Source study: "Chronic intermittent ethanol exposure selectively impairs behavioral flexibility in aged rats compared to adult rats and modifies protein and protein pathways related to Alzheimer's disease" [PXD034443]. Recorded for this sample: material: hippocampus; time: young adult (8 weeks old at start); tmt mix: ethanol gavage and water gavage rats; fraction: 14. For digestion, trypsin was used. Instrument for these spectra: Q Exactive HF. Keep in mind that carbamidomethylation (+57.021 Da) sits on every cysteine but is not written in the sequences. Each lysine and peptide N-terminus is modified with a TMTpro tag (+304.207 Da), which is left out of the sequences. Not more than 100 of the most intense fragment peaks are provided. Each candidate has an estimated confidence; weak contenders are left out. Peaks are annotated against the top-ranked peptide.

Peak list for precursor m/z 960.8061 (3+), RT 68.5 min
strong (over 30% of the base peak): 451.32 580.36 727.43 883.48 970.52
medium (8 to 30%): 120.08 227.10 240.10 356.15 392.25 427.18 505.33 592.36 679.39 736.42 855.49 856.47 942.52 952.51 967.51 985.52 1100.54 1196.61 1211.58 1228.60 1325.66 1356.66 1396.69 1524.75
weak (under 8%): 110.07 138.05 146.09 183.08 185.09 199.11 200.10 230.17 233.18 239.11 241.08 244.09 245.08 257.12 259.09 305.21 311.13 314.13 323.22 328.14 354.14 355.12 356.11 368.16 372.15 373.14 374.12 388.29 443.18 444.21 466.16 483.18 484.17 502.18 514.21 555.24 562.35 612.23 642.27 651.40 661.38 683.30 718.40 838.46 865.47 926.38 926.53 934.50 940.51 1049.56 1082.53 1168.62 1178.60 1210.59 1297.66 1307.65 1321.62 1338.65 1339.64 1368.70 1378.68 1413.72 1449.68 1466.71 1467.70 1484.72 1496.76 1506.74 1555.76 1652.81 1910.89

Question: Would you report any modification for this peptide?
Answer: No modifications to list.

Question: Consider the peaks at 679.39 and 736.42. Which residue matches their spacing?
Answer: A difference of 57.03 is observed; it matches glycine (G), residue mass 57.02.

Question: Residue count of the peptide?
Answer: 20 residues long.

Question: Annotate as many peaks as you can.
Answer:
* 120.08 = F immonium
* 185.09 = int(SP)
* 199.11 = int(PE-CO)
* 200.10 = int(AQ)
* 227.10 = int(PE)
* 241.08 = int(EE-H2O)
* 244.09 = int(QD)
* 245.08 = int(DE)
* 257.12 = int(QQ)
* 259.09 = int(EE)
* 305.21 = intact tag
* 314.13 = int(SPE)
* 355.12 = int(QDE-H2O)
* 356.11 = int(DEE-H2O)
* 356.15 = int(PEE)
* 372.15 = int(QQD)
* 373.14 = int(QDE)
* 374.12 = int(DEE)
* 392.25 = b1
* 427.18 = int(PEEA)
* 443.18 = int(SPEE)
* 451.32 = y1
* 502.18 = int(QDEE)
* 505.33 = b2
* 555.24 = int(PEEAQ)
* 562.35 = y2-H2O
* 580.36 = y2
* 592.36 = b3
* 651.40 = a4
* 661.38 = b4-H2O
* 679.39 = b4
* 683.30 = int(PEEAQQ)
* 718.40 = b5-H2O
* 727.43 = y3
* 736.42 = b5
* 838.46 = y4-H2O
* 855.49 = a6
* 856.47 = y4
* 865.47 = b6-H2O
* 883.48 = b6
* 942.52 = a7
* 952.51 = b7-H2O
* 967.51 = y5-H2O
* 970.52 = b7
* 985.52 = y5
* 1049.56 = b8-H2O
* 1082.53 = y6-H2O
* 1100.54 = y6
* 1168.62 = a9
* 1178.60 = b9-H2O
* 1196.61 = b9
* 1210.59 = y7-H2O
* 1211.58 = y7-NH3
* 1228.60 = y7
* 1297.66 = a10
* 1307.65 = b10-H2O
* 1325.66 = b10
* 1338.65 = y8-H2O
* 1339.64 = y8-NH3
* 1356.66 = y8
* 1368.70 = a11
* 1378.68 = b11-H2O
* 1396.69 = b11
* 1466.71 = y9-H2O
* 1467.70 = y9-NH3
* 1484.72 = y9
* 1496.76 = a12
* 1506.74 = b12-H2O
* 1524.75 = b12
* 1555.76 = y10
* 1652.81 = b13
* 1910.89 = y13

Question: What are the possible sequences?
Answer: SLSSGFSPEEAQQQDEEFEK
ID confidence: 99%

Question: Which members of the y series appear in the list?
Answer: y1, y2, y3, y4, y5, y6, y7, y8, y9, y10 and y13.

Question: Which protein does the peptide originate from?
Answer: Tankyrase 1 binding protein 1 (Tnks1bp1, D3ZF26), residues 968 to 987.

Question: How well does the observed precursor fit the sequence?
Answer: Error +0.2 ppm vs. calculated m/z 960.8059.

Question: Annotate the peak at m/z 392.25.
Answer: You are looking at b1 at m/z 392.25, which corresponds to the first residue (S), charge 1+.